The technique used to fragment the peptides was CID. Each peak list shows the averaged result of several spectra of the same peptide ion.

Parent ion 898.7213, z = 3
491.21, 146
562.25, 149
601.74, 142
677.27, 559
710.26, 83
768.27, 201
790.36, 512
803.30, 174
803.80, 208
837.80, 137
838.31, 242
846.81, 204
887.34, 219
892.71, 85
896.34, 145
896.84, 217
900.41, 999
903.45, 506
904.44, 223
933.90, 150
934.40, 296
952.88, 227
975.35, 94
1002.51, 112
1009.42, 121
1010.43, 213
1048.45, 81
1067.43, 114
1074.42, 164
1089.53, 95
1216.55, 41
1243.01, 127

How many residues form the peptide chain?
It contains 24 residues.

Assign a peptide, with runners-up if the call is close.
MHFHDC[+57.0215]FVQGC[+57.0215]DASVLLDADGSGR
ID confidence: 0.99

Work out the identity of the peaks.
491.21 = y5 | 562.25 = y6 | 601.74 = b9^2 | 677.27 = y7 | 710.26 = b11^2 | 790.36 = y8 | 803.30 = b13^2 | 803.80 = b13^2+i | 837.80 = b14-H2O^2 | 838.31 = b14-NH3^2 | 846.81 = b14^2 | 887.34 = b15-H2O^2 | 892.71 = prec-H2O^3 | 896.34 = b15^2 | 896.84 = b15^2+i | 903.45 = y9 | 904.44 = y9+i | 933.90 = y18^2 | 934.40 = y18^2+i | 952.88 = b16^2 | 975.35 = b7 | 1002.51 = y10 | 1009.42 = b17^2 | 1074.42 = b8 | 1089.53 = y11

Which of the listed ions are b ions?
b7, b8, b9, b11, b13, b14, b15, b16 and b17.

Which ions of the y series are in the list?
y5, y6, y7, y8, y9, y10, y11 and y18.

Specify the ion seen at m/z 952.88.
m/z 952.88 is assigned as b16^2, that is, the first 16 residues (MHFHDCFVQGCDASVL), charge 2+.